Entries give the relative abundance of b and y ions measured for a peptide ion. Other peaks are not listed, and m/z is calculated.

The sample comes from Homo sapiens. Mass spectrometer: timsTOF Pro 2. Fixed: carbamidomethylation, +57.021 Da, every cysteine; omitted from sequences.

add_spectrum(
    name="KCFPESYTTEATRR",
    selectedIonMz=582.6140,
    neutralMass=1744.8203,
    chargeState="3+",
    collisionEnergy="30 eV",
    peaks=[(289.133, 46.4, "b2"), (331.220, 100.0, "y2"), (417.725, 50.9, "y7^2+"), (503.305, 69.1, "y4"), (542.773, 57.3, "y9^2+"), (607.294, 44.6, "y10^2+"), (632.347, 40.0, "y5"), (655.820, 54.5, "y11^2+"), (729.355, 33.6, "y12^2+"), (733.395, 27.3, "y6"), (786.362, 34.5, "b13^2+"), (809.370, 25.5, "y13^2+"), (1084.538, 9.1, "y9"), (1213.581, 27.3, "y10")]
)

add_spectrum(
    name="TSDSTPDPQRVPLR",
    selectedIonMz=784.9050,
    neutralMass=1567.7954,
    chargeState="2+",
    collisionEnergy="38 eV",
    peaks=[(304.114, 52.9, "b3"), (385.256, 19.6, "y3"), (391.146, 41.2, "b4"), (484.324, 21.6, "y4"), (492.194, 100.0, "b5"), (704.273, 51.0, "b7"), (865.537, 56.9, "y7"), (1184.554, 47.1, "b11")]
)

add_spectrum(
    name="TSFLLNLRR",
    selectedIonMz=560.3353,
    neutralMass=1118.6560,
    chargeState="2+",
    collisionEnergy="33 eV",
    peaks=[(336.155, 40.2, "b3"), (449.239, 57.7, "b4"), (558.347, 11.3, "y4"), (562.324, 100.0, "b5"), (671.431, 28.9, "y5"), (676.366, 10.3, "b6"), (784.515, 10.3, "y6"), (931.584, 20.6, "y7")]
)

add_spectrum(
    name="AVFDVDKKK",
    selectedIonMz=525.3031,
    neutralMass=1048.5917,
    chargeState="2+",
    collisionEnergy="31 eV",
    peaks=[(275.208, 47.7, "y2"), (403.303, 89.2, "y3"), (518.330, 40.0, "y4"), (617.398, 40.0, "y5"), (647.304, 95.4, "b6"), (732.425, 75.4, "y6"), (775.398, 100.0, "b7"), (879.493, 35.4, "y7")]
)

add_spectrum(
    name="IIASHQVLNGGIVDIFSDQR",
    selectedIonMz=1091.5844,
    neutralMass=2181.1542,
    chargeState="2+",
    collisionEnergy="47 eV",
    peaks=[(303.178, 49.2, "y2"), (522.303, 57.4, "b5"), (650.362, 100.0, "b6"), (652.305, 18.0, "y5"), (749.430, 85.3, "b7"), (765.389, 36.1, "y6"), (976.557, 37.7, "b9"), (1092.568, 55.8, "y9"), (1206.611, 52.4, "y11"), (1302.753, 18.0, "b13"), (1530.864, 44.3, "b15")]
)

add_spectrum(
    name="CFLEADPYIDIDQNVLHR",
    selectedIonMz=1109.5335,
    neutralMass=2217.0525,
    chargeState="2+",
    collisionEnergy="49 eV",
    peaks=[(308.106, 61.7, "b2"), (421.190, 100.0, "b3"), (425.262, 37.0, "y3"), (524.330, 54.3, "y4"), (550.233, 27.1, "b4"), (621.270, 55.6, "b5"), (638.373, 37.0, "y5"), (736.297, 98.8, "b6"), (766.432, 48.1, "y6"), (881.459, 13.6, "y7"), (994.543, 33.3, "y8"), (996.413, 37.0, "b8"), (1109.497, 12.3, "b9"), (1109.570, 12.3, "y9"), (1222.654, 14.8, "y10"), (1224.524, 30.9, "b10"), (1385.717, 45.7, "y11"), (1452.635, 51.9, "b12"), (1482.770, 28.4, "y12"), (1597.797, 25.9, "y13"), (1668.834, 27.1, "y14")]
)